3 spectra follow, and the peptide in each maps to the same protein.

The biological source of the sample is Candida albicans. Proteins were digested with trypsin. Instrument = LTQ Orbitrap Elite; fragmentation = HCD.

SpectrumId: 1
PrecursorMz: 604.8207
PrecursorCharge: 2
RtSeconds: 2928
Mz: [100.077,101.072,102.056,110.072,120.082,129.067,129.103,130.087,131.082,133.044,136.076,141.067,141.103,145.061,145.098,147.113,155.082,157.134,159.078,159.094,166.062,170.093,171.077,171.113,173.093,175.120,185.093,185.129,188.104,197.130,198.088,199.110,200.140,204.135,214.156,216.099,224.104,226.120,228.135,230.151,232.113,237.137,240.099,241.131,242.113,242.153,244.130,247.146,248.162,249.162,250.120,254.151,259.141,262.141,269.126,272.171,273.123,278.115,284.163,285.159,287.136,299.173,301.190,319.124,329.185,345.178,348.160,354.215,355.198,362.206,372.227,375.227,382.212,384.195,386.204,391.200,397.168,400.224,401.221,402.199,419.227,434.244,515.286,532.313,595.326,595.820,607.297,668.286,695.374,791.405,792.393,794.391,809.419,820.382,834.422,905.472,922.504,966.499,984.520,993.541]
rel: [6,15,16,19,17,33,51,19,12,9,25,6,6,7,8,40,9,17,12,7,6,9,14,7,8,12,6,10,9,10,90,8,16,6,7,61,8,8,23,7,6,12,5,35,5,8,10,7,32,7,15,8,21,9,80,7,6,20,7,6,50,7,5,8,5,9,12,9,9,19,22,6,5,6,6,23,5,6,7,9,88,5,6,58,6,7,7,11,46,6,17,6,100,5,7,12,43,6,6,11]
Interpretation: AGSAINYIGNTK
Confidence: 0.99
Fragment matches:
101.072 a2
129.067 b2
129.103 y1-H2O
130.087 y1-NH3
131.082 internal-SA-CO
136.076 Imm-Y
141.067 internal-SA-H2O
145.061 internal-GS
147.113 y1
157.134 internal-AI-CO
159.078 internal-SA
171.113 internal-IG
185.129 internal-AI
188.104 a3
198.088 b3-H2O
200.140 internal-IN-CO
216.099 b3
228.135 internal-IN
230.151 y2-H2O
248.162 y2
250.120 internal-NY-CO
259.141 a4
269.126 b4-H2O
273.123 internal-GNT
278.115 internal-NY
285.159 internal-IGN
287.136 b4
299.173 internal-AIN
329.185 internal-GSAI
345.178 y3-NH3
362.206 y3
372.227 a5
382.212 b5-H2O
386.204 internal-SAIN
391.200 internal-INY
400.224 b5
402.199 y4-NH3
419.227 y4
515.286 y5-NH3
532.313 y5
595.820 parent-H2O^2
695.374 y6
791.405 y7-H2O
792.393 y7-NH3
809.419 y7
905.472 y8-NH3
922.504 y8
993.541 y9

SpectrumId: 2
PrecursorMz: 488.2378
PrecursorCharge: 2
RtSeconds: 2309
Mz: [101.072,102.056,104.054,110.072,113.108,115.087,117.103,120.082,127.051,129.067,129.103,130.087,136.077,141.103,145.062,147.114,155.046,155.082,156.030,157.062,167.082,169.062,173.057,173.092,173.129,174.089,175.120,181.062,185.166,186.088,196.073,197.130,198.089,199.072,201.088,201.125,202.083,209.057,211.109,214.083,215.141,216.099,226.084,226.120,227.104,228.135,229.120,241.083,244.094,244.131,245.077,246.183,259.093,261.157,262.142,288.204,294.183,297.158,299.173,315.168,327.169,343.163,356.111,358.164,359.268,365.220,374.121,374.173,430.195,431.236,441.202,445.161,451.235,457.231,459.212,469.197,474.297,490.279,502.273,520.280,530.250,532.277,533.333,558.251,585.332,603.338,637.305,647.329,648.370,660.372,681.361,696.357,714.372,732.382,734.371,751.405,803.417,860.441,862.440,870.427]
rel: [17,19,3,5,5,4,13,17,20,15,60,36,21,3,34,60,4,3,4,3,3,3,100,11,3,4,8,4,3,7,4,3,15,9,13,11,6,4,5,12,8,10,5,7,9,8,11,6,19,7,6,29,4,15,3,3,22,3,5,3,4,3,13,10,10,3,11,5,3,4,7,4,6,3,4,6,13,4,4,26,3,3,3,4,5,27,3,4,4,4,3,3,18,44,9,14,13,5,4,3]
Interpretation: DGAEEDLVK
Confidence: 0.99
Fragment matches:
101.072 internal-GA-CO
102.056 Imm-E
129.067 internal-GA
129.103 y1-H2O
130.087 y1-NH3
145.062 a2
147.114 y1
155.046 b2-H2O
173.057 b2
173.092 internal-AE-CO
201.088 internal-AE
201.125 internal-DL-CO
216.099 a3
226.084 b3-H2O
229.120 internal-DL
241.083 internal-EE-H2O
244.094 b3
245.077 internal-ED
246.183 y2
259.093 internal-EE
356.111 internal-EED-H2O
358.164 internal-EDL
359.268 y3
374.121 internal-EED
445.161 internal-AEED
457.231 internal-EDLV
474.297 y4
585.332 y5-H2O
603.338 y5
714.372 y6-H2O
732.382 y6
803.417 y7
860.441 y8

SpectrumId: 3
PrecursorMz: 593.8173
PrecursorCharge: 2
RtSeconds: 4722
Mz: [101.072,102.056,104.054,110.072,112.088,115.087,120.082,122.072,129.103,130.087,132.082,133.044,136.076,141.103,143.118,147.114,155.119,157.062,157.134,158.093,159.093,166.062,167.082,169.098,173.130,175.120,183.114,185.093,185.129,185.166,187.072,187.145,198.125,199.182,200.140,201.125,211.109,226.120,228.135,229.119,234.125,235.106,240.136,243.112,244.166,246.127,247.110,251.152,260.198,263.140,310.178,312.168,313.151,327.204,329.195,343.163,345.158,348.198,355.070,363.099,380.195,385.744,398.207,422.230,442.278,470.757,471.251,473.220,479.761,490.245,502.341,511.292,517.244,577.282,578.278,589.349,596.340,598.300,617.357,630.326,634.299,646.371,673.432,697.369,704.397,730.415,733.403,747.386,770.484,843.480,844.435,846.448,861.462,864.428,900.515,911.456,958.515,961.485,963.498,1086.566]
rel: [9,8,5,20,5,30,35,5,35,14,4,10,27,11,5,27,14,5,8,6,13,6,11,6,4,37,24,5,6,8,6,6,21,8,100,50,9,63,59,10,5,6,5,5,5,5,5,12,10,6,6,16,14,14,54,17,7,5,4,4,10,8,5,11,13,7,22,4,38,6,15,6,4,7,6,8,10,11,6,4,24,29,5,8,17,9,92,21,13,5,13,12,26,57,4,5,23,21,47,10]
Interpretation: DLPQSGFIPGR
Confidence: 0.99
Fragment matches:
101.072 Imm-Q
112.088 Imm-R-NH3
120.082 Imm-F
158.093 y1-NH3
175.120 y1
201.125 a2
211.109 b2-H2O
229.119 b2
312.168 y3-NH3
313.151 internal-PQS
329.195 y3
422.230 y8-H2O^2
442.278 y4
470.757 y9-H2O^2
471.251 y9-NH3^2
479.761 y9^2
517.244 internal-PQSGF
589.349 y5
630.326 internal-PQSGFI
646.371 y6
733.403 y7
844.435 y8-NH3
861.462 y8
958.515 y9
Likely interfering peptide: NLDVLGSPMSR [z=2] - b2 228.135, b3 343.163, y4 490.245, y5 577.282, y6 634.299, y7 747.386, y9 961.485

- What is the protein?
  Aconitate hydratase, mitochondrial (ACO2, A0A1D8PT27).

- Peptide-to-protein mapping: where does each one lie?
  DGAEEDLVK (133-141), DLPQSGFIPGR (535-545), AGSAINYIGNTK (777-788).

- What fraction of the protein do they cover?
  covered=32; length=791 residues; coverage=4%